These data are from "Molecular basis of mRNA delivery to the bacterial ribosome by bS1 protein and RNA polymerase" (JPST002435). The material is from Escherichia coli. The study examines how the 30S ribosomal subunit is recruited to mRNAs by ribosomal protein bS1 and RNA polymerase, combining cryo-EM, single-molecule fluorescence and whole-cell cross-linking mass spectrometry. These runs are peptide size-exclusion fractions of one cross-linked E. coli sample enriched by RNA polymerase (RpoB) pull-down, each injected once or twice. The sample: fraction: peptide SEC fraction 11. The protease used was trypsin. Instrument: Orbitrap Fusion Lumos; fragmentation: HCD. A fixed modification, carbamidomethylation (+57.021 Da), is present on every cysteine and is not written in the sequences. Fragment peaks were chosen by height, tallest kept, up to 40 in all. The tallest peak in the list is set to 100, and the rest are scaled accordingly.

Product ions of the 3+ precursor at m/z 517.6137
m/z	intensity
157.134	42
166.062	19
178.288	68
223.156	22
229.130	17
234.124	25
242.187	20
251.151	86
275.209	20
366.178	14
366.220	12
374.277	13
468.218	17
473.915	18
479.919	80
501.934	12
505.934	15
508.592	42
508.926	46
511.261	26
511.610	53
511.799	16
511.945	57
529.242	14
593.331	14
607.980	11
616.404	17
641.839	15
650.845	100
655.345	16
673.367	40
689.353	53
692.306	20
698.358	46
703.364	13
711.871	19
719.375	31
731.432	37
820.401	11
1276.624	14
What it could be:
  LHDYYKDE[Methyl]VVKK (85%)
Monoisotopic mass: 1549.8140 Da; Matched intensity: 55%; Cleavages seen: 9 of 11; From protein: Large ribosomal subunit protein uL5 (rplE, P62401); Organism: Escherichia coli
Marked peaks:
* 223.156 = a2
* 251.151 = b2
* 275.209 = y2
* 366.178 = b3
* 366.220 = y6^2
* 374.277 = y3
* 468.218 = b7^2
* 479.919 = y11^3
* 511.610 = p-H2O^3
* 511.799 = y8^2
* 511.945 = p-H2O^3+i
* 529.242 = b4
* 593.331 = y9^2
* 616.404 = y5
* 641.839 = y10-H2O^2
* 650.845 = y10^2
* 692.306 = b5
* 719.375 = y11^2
* 731.432 = y6
* 820.401 = b6
* 1276.624 = b10